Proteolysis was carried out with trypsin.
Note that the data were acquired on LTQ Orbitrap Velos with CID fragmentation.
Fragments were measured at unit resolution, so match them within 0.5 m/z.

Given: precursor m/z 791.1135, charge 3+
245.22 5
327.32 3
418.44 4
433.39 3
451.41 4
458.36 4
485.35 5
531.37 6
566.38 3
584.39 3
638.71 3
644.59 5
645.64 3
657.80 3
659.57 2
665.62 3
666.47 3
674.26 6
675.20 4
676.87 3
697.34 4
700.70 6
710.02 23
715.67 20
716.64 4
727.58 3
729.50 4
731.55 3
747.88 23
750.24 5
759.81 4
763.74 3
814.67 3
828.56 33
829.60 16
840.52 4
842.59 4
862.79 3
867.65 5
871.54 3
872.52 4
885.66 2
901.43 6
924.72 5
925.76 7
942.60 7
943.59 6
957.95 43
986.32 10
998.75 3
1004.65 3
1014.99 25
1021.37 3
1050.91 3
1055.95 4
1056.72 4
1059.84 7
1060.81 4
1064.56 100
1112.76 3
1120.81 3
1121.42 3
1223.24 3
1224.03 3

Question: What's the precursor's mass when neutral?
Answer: (m/z − 1.00728) × 3 = 2370.319 Da.

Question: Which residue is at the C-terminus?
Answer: Leucine or isoleucine, written L/I.

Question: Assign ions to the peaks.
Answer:
- 245.22: y2
- 458.36: y5
- 731.55: y7
- 828.56: y8
- 942.60: y9
- 433.39: b1
- 659.57: b3
- 1059.84: b7
- 715.67: b10^2+
- 957.95: b14^2+
- 986.32: b15^2+
- 1014.99: b16^2+
- 1064.56: b17^2+
- 1120.81: b18^2+
- 829.60: y8 M+1
- 1060.81: b7 M+1

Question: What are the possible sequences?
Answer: [iTRAQ8plex]-QLLLTADDRVNPC[Carbamidomethyl]IGGVIL - firm

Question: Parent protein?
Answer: Fructose-bisphosphate aldolase A (Aldoa, P05065, Rattus norvegicus), residues 61 to 79 (other genes whose proteins hold it: 1).

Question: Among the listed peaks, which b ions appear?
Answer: b1, b3, b7, b10, b14, b15, b16, b17 and b18.

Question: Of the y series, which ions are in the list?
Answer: y2, y5, y7, y8 and y9.

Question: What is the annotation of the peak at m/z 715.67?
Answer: m/z 715.67 is b10^2+: the first 10 residues (QLLLTADDRV), charge 2+.